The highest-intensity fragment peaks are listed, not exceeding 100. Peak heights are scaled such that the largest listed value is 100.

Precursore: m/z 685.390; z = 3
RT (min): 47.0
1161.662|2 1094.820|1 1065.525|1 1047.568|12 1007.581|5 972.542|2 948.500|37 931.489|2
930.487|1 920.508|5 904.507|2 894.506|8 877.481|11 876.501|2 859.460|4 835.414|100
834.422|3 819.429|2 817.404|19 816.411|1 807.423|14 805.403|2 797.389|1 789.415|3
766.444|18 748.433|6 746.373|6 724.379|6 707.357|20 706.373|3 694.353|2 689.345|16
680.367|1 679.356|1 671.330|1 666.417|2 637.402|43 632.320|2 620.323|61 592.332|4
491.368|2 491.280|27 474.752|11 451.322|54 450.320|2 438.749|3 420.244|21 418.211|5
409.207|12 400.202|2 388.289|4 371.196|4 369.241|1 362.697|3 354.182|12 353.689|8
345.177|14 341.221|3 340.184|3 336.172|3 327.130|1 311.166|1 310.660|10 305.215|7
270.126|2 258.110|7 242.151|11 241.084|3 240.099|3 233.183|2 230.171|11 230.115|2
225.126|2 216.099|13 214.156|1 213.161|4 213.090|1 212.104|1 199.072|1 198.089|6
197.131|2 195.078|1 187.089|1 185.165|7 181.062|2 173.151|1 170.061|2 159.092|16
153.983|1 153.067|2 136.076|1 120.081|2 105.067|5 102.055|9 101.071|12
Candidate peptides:
- (+304.21)-DAESQLVLQEWK(+304.21)	very high
Monoisotopic mass: 2053.1341 Da; Intensity explained: 76%; Backbone bonds with an ion: 11 of 11; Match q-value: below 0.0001; Precursor neutral mass: 2053.148 Da; Order not shown by the fragments: none
What each peak is:
101.071,Q immonium
102.055,E immonium
159.092,W immonium
185.165,LV-CO internal
198.089,SQ-H2O internal
213.161,LV internal
214.156,QL-CO internal
216.099,SQ internal
230.115,QE-CO internal
240.099,QE-H2O internal
242.151,QL internal
258.110,QE internal
305.215,tag ion
341.221,QLV internal
371.196,LQE internal
420.244,b1+
438.749,y4-H2O++
451.322,y1+
491.280,b2+
592.332,a3+
620.323,b3+
637.402,y2+
689.345,b4-H2O+
707.357,b4+
748.433,y3-H2O+
766.444,y3+
807.423,a5+
817.404,b5-H2O+
835.414,b5+
876.501,y4-H2O+
877.481,y4-NH3+
894.506,y4+
920.508,a6+
930.487,b6-H2O+
948.500,b6+
1007.581,y5+
1047.568,b7+

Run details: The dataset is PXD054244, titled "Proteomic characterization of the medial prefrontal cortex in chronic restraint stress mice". Source species: Mus musculus. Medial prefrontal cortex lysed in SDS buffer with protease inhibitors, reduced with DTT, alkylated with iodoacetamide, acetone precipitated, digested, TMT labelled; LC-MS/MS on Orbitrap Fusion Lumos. Conditions of this sample: material: medial prefrontal cortex. Enzyme used for proteolysis: trypsin. MS used: Orbitrap Fusion Lumos.